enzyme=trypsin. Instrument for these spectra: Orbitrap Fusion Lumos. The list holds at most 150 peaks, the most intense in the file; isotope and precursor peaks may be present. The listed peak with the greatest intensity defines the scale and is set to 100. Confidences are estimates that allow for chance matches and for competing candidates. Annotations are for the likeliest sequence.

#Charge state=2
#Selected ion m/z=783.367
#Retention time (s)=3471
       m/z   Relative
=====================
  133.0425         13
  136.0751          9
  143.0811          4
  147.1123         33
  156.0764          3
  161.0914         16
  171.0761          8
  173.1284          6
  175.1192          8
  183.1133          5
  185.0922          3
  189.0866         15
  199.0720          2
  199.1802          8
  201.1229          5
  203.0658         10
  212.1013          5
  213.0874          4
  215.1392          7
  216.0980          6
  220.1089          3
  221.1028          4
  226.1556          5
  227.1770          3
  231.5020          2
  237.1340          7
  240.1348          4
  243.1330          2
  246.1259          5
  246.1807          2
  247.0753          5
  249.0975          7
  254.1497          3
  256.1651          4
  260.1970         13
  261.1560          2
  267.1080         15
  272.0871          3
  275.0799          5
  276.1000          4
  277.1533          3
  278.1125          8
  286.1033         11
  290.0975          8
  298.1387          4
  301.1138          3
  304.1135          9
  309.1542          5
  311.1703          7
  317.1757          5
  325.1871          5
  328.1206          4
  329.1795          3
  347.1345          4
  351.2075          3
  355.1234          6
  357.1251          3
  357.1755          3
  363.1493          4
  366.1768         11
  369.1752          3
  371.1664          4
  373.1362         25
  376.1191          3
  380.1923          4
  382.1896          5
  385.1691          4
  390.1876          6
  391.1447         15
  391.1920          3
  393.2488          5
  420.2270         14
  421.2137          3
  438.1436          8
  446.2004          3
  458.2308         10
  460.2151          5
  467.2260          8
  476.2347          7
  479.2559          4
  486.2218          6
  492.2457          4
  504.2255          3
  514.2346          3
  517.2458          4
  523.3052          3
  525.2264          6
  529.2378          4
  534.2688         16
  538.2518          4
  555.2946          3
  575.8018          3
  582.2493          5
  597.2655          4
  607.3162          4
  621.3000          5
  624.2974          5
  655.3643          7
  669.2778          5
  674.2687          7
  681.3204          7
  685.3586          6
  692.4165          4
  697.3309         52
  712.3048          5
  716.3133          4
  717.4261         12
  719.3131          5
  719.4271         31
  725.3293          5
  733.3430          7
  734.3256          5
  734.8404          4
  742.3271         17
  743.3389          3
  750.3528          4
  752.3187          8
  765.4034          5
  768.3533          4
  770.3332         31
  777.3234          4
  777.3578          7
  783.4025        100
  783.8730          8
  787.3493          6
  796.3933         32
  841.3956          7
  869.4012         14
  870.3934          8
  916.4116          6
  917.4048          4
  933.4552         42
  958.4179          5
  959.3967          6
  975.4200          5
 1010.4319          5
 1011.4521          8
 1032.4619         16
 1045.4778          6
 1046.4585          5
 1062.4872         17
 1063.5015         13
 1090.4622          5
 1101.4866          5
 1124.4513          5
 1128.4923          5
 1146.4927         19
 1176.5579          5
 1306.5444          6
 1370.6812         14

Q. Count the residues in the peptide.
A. Residue count: 13.

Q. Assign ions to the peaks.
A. y1 at 147.1123, y2 at 260.1970, y3 at 420.2270, y4 at 534.2688, y5 at 697.3309, y6 at 796.3933, y7 at 933.4552, y7²⁺ at 467.2260, y8 at 1062.4872, b2 at 189.0866, b3 at 304.1135, b4 at 391.1447, b5 at 504.2255, b7 at 770.3332, b8 at 869.4012, b9 at 1032.4619, b10 at 1146.4927, b11 at 1306.5444, y4-NH3 at 517.2458, y6-NH3²⁺ at 390.1876, y8-NH3 at 1045.4778, b2-H2O at 171.0761, b3-H2O at 286.1033, b4-H2O at 373.1362, b5-H2O at 486.2218, b7-H2O at 752.3187, b10-H2O at 1128.4923, a2 at 161.0914, a4 at 363.1493, a5 at 476.2347, int. SI-CO at 173.1284, int. SI-H2O at 183.1133, int. SI at 201.1229, int. SD at 203.0658, int. IE-CO at 215.1392, int. HV at 237.1340, int. IE at 243.1330, int. EH-H2O at 249.0975, int. EH at 267.1080, int. SDS-H2O at 272.0871, int. NC(+57.02) at 275.0799, int. YN at 278.1125, int. SDS at 290.0975, int. EHV at 366.1768, int. IEH at 380.1923, int. YNC(+57.02) at 438.1436, int. EHVY at 529.2378, immonium C(cam) at 133.0425, immonium Y at 136.0751

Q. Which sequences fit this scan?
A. TSDSIEHVYNC(+57.02)IK - 99%

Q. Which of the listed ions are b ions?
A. b2, b3, b4, b5, b7, b8, b9, b10 and b11.